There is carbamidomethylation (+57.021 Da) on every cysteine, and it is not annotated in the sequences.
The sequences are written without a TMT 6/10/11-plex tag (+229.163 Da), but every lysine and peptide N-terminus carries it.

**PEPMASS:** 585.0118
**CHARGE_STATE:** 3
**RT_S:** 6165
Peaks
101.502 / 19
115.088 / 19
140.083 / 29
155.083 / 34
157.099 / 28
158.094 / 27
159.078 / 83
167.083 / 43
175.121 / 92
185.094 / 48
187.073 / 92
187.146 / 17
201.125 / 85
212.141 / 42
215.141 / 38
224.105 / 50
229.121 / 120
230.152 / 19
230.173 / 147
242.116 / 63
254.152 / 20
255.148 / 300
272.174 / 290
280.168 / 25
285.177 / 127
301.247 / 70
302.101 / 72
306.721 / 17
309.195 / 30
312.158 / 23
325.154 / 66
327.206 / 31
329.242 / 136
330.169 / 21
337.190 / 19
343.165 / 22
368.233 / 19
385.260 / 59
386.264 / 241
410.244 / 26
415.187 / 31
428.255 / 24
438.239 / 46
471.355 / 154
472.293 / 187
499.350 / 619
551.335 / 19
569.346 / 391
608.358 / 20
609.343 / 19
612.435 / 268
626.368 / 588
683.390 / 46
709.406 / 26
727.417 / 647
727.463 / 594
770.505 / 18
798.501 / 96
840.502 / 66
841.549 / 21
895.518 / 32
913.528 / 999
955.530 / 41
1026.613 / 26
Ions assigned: GP internal (155.083); PS-CO internal (157.099); y1-NH3+ (158.094); TG internal (159.078); PS-H2O internal (167.083); y1+ (175.121); PS internal (185.094); DA internal (187.073); IT-CO internal (187.146); SI internal (201.125); IT internal (215.141); GPS-H2O internal (224.105); LD internal (229.121); intact tag (230.173); GPS internal (242.116); y2-NH3+ (255.148); y2+ (272.174); y5++ (285.177); a1+ (301.247); DAD internal (302.101); DIT-H2O internal (312.158); b1+ (329.242); DIT internal (330.169); TGPS internal (343.165); y3-NH3+ (368.233); y3+ (385.260); b2+ (386.264); LDAD internal (415.187); a3+ (471.355); y4+ (472.293); b3+ (499.350); y5-H2O+ (551.335); y5+ (569.346); y6-H2O+ (608.358); y6-NH3+ (609.343); b4+ (612.435); y6+ (626.368); y7-H2O+ (709.406); y7+ (727.417); b5+ (727.463); a6+ (770.505); b6+ (798.501); y8+ (840.502); b7-H2O+ (895.518); b7+ (913.528); y9+ (955.530); b8+ (1026.613)
Peptide: VGILDADITGPSIPR (prob. 99%)
Modifications: only the fixed ones | Calculated mass: 1751.9984 Da | Precursor error: +8.6 ppm | Matched intensity: 94% | Bonds covered: 14 of 14 | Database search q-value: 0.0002 | Protein: Iron-sulfur cluster carrier protein (Dhaf_3049, B8G011) | Location: 68-82 | Taxon: Desulfitobacterium hafniense | Order not fixed by the main ion series: none

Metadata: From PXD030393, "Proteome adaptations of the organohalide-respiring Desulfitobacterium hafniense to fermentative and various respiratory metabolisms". Organism(s): Desulfitobacterium hafniense DCB-2. Sample details: strain: DCB-2; material: cells; extract: OFF-Gel peptide fraction; fraction: 01. Proteins were cut into peptides with trypsin. Instrument and fragmentation method: Orbitrap Fusion Lumos, HCD.